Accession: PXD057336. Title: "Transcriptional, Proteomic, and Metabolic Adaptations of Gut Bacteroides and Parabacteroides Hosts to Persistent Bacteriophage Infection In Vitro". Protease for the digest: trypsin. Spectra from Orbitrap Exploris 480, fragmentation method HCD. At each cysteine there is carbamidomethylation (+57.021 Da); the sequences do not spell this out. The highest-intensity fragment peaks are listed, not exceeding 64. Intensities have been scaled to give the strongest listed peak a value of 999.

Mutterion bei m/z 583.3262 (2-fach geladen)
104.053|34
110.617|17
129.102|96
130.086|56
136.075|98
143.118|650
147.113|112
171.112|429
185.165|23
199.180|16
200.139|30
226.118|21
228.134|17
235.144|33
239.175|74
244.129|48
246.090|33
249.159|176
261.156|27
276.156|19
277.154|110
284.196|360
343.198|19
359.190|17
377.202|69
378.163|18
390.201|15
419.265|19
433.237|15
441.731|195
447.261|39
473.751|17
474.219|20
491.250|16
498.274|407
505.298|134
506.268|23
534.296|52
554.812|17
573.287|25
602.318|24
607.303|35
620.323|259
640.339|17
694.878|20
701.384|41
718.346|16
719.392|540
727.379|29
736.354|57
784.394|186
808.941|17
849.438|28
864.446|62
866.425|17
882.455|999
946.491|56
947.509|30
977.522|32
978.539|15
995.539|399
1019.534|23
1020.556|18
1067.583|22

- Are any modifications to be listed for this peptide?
  Nope.

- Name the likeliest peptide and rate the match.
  {"GIIYVDKTEK": "high, 99%"}

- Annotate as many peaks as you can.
  129.10,y1-H2O
130.09,y1-NH3
136.08,imm Y
143.12,a2
147.11,y1
171.11,b2
244.13,int. DK
249.16,int. IY-CO
276.16,y2
277.15,int. IY
284.20,b3
343.20,int. VDK
359.19,y3-H2O
377.20,y3
378.16,int. YVD
419.27,a4
441.73,y7++
447.26,b4
474.22,int. DKTE
491.25,int. IYVD
498.27,y8++
505.30,y4
554.81,y9++
602.32,y5-H2O
620.32,y5
701.38,y6-H2O
719.39,y6
864.45,y7-H2O
882.46,y7
977.52,y8-H2O
995.54,y8
1019.53,b9
Apparently also in the isolation window: VALVGSHLENK (2+), giving y2 261.16, y3 390.20, y5 640.34, y7 784.39, y10 1067.58